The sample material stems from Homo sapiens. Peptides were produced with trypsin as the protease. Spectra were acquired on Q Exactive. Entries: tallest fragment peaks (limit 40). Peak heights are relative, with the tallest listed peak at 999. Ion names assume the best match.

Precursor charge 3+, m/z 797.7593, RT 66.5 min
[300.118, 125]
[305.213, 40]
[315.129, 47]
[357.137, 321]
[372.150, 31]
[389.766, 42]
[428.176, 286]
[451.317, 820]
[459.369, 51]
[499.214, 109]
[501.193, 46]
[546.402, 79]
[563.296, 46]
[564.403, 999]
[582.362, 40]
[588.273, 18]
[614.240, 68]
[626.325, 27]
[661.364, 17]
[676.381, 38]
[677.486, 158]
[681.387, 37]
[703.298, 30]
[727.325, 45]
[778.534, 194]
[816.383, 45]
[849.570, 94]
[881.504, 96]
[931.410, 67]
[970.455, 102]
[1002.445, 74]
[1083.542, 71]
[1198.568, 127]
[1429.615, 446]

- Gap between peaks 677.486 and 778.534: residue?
  A residue mass of 101.048, that of threonine (T), matches the observed gap of 101.048.

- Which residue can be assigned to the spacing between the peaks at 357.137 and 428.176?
  Measured gap 71.039 versus residue mass 71.037: a match to alanine (A).

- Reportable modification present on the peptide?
  Yes, specifically acetylation on the N-terminus and a TMTpro tag on K20.

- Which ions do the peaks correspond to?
  451.317: y1 | 564.403: y2 | 677.486: y3 | 778.534: y4 | 849.570: y5 | 300.118: b3 | 357.137: b4 | 428.176: b5 | 499.214: b6 | 614.240: b7 | 727.325: b8 | 1429.615: b14 | 315.129: internal EGGA | 305.213: tag ion

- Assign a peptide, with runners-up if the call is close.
    (+42.01)-AEGGAADLDTQRSDIATLLK(+304.21) (confidence 0.99)